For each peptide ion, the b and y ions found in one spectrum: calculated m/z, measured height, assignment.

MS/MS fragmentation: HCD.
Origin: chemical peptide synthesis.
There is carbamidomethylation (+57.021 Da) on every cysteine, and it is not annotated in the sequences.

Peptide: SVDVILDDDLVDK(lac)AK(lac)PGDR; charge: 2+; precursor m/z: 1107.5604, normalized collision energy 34
175.1190 / 100 "y1"
187.1077 / 33 "b2"
290.1459 / 8 "y2"
302.1347 / 74 "b3"
401.2031 / 27 "b4"
444.2201 / 97 "y4"
644.3362 / 23 "y5"
715.3734 / 12 "y6"
915.4894 / 15 "y7"
1030.5164 / 18 "y8"
1129.5847 / 10 "y9"
1242.6688 / 11 "y10"
1472.7228 / 13 "y12"

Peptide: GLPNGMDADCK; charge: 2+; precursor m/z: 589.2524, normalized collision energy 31
147.1128 / 100 "y1"
171.1128 / 54 "b2"
307.1435 / 26 "y2"
422.1704 / 11 "y3"
493.2075 / 21 "y4"
504.1997 / 49 "y9^2"
608.2344 / 28 "y5"
739.2750 / 15 "y6"
796.2964 / 38 "y7"
910.3394 / 3 "y8"
1007.3921 / 28 "y9"

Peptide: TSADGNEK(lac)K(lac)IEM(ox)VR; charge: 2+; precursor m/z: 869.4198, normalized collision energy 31
175.1190 / 60 "y1"
189.0870 / 36 "b2"
260.1241 / 11 "b3"
274.1874 / 30 "y2"
375.1510 / 23 "b4"
421.2228 / 44 "y3"
432.1725 / 11 "b5"
532.2944 / 9 "y7^2"
546.2155 / 3 "b6"
550.2654 / 100 "y4"
653.8372 / 1 "y9^2"
663.3494 / 86 "y5"
675.2580 / 16 "b7"
682.3480 / 3 "y10^2"
739.8614 / 6 "y11^2"
775.3799 / 13 "y12^2"
818.8960 / 1 "y13^2"
863.4655 / 92 "y6"
875.3741 / 3 "b8"
1063.5817 / 51 "y7"
1075.4902 / 7 "b9"
1192.6241 / 27 "y8"
1306.6671 / 7 "y9"
1363.6886 / 18 "y10"
1478.7156 / 13 "y11"
1549.7527 / 6 "y12"
1636.7847 / 1 "y13"

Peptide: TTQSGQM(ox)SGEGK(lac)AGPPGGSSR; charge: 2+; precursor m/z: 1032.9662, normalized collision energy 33
175.1190 / 29 "y1"
262.1510 / 9 "y2"
406.2045 / 15 "y4"
463.2259 / 16 "y5"
560.2787 / 25 "y6"
657.3315 / 83 "y7"
714.3529 / 100 "y8"
785.3900 / 63 "y9"
985.5061 / 12 "y10"
1042.5276 / 51 "y11"
1171.5702 / 14 "y12"
1228.5917 / 34 "y13"
1315.6237 / 35 "y14"

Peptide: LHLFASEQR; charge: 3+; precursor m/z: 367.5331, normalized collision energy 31
152.0924 / 2 "y2^2"
175.1190 / 34 "y1"
251.1503 / 83 "b2"
260.1297 / 5 "y4^2"
303.1775 / 100 "y2"
335.1896 / 4 "b6^2"
364.2343 / 73 "b3"
369.1825 / 1 "y6^2"
425.7245 / 1 "y7^2"
432.2201 / 69 "y3"
511.3027 / 38 "b4"
519.2521 / 70 "y4"
582.3398 / 36 "b5"
590.2892 / 13 "y5"
669.3719 / 4 "b6"
737.3577 / 1 "y6"
798.4145 / 1 "b7"
850.4418 / 1 "y7"

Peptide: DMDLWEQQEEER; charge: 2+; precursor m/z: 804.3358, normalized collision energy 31
175.1190 / 19 "y1"
247.0747 / 35 "b2"
304.1616 / 13 "y2"
362.1017 / 100 "b3"
433.2041 / 9 "y3"
475.1857 / 12 "b4"
562.2467 / 10 "y4"
567.2465 / 2 "y8^2"
661.2650 / 7 "b5"
690.3053 / 16 "y5"
790.3076 / 6 "b6"
818.3639 / 34 "y6"
918.3662 / 2 "b7"
947.4065 / 68 "y7"
1046.4248 / 1 "b8"
1133.4858 / 61 "y8"
1246.5698 / 6 "y9"
1361.5968 / 7 "y10"

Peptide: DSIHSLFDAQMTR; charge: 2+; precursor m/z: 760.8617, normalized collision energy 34
175.1190 / 82 "y1"
453.2092 / 29 "b4"
540.2413 / 19 "b5"
603.2902 / 29 "y10^2"
606.3028 / 44 "y5"
653.3253 / 37 "b6"
703.3483 / 14 "y12^2"
721.3298 / 16 "y6"
868.3982 / 26 "y7"
981.4822 / 40 "y8"
1068.5143 / 87 "y9"
1205.5731 / 100 "y10"
1318.6572 / 19 "y11"

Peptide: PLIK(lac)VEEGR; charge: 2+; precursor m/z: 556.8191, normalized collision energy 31
175.1190 / 49 "y1"
211.1441 / 100 "b2"
232.1404 / 21 "y2"
295.1506 / 1 "y5^2"
324.2282 / 14 "b3"
361.1830 / 12 "y3"
395.2087 / 6 "y6^2"
451.7507 / 11 "y7^2"
469.7633 / 1 "b8^2"
508.2928 / 4 "y8^2"
524.3442 / 17 "b4"
589.2940 / 56 "y5"
623.4127 / 4 "b5"
752.4553 / 2 "b6"
789.4101 / 84 "y6"
881.4979 / 1 "b7"
902.4942 / 89 "y7"
938.5193 / 1 "b8"
1015.5782 / 22 "y8"